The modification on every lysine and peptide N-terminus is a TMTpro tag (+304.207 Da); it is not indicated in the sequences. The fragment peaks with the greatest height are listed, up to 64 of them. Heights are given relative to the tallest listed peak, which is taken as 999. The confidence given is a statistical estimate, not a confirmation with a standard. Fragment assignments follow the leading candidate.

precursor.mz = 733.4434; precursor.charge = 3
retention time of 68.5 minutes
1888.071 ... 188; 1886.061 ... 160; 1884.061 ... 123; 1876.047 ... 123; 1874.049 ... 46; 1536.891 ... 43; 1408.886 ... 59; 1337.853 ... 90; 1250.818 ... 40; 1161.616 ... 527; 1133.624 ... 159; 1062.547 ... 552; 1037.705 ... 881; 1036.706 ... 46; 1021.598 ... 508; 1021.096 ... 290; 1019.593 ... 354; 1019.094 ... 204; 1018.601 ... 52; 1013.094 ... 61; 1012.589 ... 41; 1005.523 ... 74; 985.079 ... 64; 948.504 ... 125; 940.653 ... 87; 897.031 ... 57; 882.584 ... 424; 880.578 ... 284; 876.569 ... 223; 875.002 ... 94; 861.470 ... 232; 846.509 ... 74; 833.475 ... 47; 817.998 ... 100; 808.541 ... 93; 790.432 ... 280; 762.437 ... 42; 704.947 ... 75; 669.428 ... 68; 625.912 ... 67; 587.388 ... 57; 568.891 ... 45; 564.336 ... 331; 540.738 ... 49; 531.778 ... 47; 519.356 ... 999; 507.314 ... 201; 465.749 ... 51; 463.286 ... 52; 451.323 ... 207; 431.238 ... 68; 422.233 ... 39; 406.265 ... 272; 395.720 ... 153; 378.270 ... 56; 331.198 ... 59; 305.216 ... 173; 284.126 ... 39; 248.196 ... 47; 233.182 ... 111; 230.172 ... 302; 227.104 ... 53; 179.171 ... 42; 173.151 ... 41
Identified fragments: 451.323 is y(1); 940.653 is y(3); 1037.705 is y(4); 519.356 is y(4)^2; 568.891 is y(5)^2; 1250.818 is y(7); 625.912 is y(7)^2; 1337.853 is y(8); 669.428 is y(8)^2; 1408.886 is y(9); 704.947 is y(9)^2; 817.998 is y(11)^2; 846.509 is y(12)^2; 897.031 is y(13)^2; 406.265 is b(1); 507.314 is b(2); 564.336 is b(3); 790.432 is b(5); 861.470 is b(6); 948.504 is b(7); 1005.523 is b(8); 1062.547 is b(9); 1161.616 is b(10); 378.270 is a(1); 762.437 is a(5); 833.475 is a(6); 1133.624 is a(10); 227.104 is internal-PE; 284.126 is internal-GPE; 587.388 is internal-PGK; 305.216 is whole tag
ID: TTGPEASGGVPGKK (almost certain, 99%)
Error: +8.9 ppm; Intensity explained: 58%; Backbone bonds with an ion: 11 of 13; Organism: Mus musculus

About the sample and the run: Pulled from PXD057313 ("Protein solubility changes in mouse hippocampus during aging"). Origin (species): Mus musculus. Protease: trypsin. Instrument and fragmentation method: Orbitrap Exploris 480, HCD.